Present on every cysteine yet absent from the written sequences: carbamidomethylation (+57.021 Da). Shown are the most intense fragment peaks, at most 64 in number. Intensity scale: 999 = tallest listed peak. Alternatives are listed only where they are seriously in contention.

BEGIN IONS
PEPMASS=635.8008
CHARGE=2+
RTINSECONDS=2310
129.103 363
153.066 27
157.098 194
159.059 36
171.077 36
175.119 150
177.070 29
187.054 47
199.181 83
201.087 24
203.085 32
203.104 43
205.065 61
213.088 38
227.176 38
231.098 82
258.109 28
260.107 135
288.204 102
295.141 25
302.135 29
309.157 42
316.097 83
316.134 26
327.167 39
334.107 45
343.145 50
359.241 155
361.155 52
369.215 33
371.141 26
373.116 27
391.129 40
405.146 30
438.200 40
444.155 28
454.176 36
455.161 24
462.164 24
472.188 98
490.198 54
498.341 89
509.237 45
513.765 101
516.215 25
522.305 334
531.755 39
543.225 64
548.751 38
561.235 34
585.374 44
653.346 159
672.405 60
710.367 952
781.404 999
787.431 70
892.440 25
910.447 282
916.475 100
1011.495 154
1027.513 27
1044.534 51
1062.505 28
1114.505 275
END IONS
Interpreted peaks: 175.119 y1 +R, 288.204 y2 +L, 359.241 y3 +A, 522.305 y4 +Y, 653.346 y5 +M, 710.367 y6 +G, 781.404 y7 +A, 910.447 y8 +E, 1011.495 y9 +T, 260.107 b2 +VC, 361.155 b3 +T, 490.198 b4 +E, 561.235 b5 +A, 892.440 y8-H2O, 343.145 b3-H2O, 472.188 b4-H2O, 543.225 b5-H2O, 201.087 internal EA, 203.104 internal TE-CO, 213.088 internal TE-H2O, 231.098 internal TE, 258.109 internal EAG, 302.135 internal TEA, 373.116 internal CTE-H2O, 391.129 internal CTE, 462.164 internal CTEA
Candidate sequences:
1. VCTEAGMYALR (near certain)
Formula: C53H87N15O17S2 | Precursor error: +1.9 ppm | Matched intensity: 63% | Cleavages seen: 9 of 10 | Taxon: Homo sapiens | Measured neutral mass: 1269.587 Da

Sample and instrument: The analysed material came from Homo sapiens. Ion dissociation was performed by HCD.